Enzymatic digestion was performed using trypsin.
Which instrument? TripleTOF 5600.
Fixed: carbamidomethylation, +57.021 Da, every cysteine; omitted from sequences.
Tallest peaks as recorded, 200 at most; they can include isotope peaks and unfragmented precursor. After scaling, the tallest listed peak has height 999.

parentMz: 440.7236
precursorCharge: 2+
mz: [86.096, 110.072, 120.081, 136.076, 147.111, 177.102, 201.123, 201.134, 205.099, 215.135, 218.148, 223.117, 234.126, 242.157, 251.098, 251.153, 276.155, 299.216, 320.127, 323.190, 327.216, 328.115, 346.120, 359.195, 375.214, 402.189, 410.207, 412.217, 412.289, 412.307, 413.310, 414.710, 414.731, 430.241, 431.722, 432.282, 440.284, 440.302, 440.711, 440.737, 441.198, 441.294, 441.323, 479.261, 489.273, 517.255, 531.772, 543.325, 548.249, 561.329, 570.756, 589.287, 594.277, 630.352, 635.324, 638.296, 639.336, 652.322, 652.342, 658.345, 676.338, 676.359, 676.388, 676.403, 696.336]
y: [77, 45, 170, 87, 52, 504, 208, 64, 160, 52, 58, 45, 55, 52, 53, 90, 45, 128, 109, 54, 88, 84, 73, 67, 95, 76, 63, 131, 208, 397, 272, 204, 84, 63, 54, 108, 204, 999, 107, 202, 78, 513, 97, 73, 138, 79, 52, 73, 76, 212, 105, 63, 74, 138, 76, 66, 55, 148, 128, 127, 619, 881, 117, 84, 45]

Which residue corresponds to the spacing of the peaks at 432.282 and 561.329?
The step is 129.047; glutamate (E) has residue mass 129.043 and matches it.

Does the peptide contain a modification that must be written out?
No, none.

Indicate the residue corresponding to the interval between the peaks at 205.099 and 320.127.
The gap comes to 115.028. The residue that fits is aspartate (D), residue mass 115.027.

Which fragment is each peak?
218.148  y2
432.282  y4
561.329  y5
676.359  y6
412.217  y7²⁺
205.099  b2
320.127  b3
201.123  y2-NH3
543.325  y5-H2O
658.345  y6-H2O
177.102  a2
431.722  p-H2O²⁺
86.096  Imm-L/I
120.081  Imm-F

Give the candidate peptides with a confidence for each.
GFDETLAK
Confidence: 0.99

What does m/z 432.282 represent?
The ion y4 accounts for m/z 432.282: the last 4 residues (TLAK), charge 1+.

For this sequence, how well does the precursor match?
Compared with the calculated m/z (440.7242), the error amounts to -1.3 ppm.

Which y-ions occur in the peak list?
y2, y4, y5, y6 and y7.